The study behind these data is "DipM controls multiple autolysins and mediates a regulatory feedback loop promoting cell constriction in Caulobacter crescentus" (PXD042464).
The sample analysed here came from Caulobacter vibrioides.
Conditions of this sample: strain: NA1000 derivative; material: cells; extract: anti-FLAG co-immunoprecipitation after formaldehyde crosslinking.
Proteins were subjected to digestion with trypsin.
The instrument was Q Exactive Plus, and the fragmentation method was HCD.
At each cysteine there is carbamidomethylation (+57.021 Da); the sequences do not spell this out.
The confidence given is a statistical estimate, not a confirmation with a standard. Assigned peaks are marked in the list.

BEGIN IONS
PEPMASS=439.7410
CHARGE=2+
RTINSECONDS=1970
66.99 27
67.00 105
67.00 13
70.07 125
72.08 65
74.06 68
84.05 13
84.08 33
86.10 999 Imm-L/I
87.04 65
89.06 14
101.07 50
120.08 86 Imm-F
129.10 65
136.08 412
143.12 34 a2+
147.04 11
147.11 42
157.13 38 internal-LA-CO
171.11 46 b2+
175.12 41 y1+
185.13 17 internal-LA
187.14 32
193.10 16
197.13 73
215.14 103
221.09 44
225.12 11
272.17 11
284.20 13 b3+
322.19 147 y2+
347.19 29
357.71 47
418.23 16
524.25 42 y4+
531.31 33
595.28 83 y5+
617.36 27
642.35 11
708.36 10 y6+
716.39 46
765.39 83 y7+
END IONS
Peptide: LGLASDFR - high, 99%
PTMs: none; Molecular formula: C39H63N11O12; Mass error: +1.9 ppm; Matched intensity: 50%; Backbone bonds with an ion: 6 of 7; Organism: Caulobacter vibrioides; Measured neutral mass: 877.467 Da; Residues the ladder does not order: S5-D6